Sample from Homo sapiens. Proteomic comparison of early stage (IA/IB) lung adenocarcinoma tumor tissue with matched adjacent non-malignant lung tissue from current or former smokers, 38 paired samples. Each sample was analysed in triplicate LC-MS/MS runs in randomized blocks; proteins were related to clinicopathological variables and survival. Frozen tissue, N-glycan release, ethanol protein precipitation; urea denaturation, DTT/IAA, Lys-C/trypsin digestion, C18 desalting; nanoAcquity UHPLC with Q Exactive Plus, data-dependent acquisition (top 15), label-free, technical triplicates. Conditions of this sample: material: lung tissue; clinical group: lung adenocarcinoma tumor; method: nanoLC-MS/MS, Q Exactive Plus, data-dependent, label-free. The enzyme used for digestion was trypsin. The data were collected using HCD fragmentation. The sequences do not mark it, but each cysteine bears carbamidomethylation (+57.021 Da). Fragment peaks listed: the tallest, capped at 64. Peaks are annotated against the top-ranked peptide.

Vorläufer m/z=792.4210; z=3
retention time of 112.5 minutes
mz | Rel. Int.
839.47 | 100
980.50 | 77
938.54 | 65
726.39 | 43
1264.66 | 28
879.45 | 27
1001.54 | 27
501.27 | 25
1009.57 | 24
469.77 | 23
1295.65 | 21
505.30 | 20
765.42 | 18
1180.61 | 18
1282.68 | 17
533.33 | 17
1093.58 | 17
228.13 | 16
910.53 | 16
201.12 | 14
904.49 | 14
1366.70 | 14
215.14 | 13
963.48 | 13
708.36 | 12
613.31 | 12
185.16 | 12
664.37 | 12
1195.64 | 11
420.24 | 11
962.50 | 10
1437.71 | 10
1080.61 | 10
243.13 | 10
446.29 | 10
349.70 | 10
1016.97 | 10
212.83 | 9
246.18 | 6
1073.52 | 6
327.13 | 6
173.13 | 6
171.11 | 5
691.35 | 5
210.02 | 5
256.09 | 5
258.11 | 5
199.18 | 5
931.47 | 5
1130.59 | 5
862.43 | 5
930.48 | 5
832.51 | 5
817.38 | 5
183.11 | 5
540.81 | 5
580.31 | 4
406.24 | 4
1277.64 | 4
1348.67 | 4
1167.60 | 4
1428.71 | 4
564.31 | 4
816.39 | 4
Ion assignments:
mz,ion
246.18,y2 +VK
446.29,y4 +SL
533.33,y5 +S
664.37,y6 +M
765.42,y7 +T
879.45,y8 +N
980.50,y9 +T
1093.58,y10 +I
1180.61,y11 +S
1295.65,y12 +D
1366.70,y13 +A
1437.71,y14 +A
228.13,b2 +NL
613.31,b5 +RND
726.39,b6 +L
839.47,b7 +L
420.24,b7(2+)
938.54,b8 +V
469.77,b8(2+)
1009.57,b9 +A
505.30,b9(2+)
1080.61,b10 +A
540.81,b10(2+)
1195.64,b11 +D
1282.68,b12 +S
215.14,y4-NH3(2+)
862.43,y8-NH3
962.50,y9-H2O
963.48,y9-NH3
1277.64,y12-H2O
1348.67,y13-H2O
930.48,y18-H2O(2+)
1264.66,b12-H2O
171.11,internal-VA
173.13,internal-SI-CO
183.11,internal-SI-H2O
201.12,internal-SI
258.11,internal-AAD
Peptide: NLRNDLLVAADSITNTMSSLVK
Confidence in the match: near certain, 99%
Modifications: none; Elemental formula: C100H175N29O35S; Share of listed intensity explained: 77%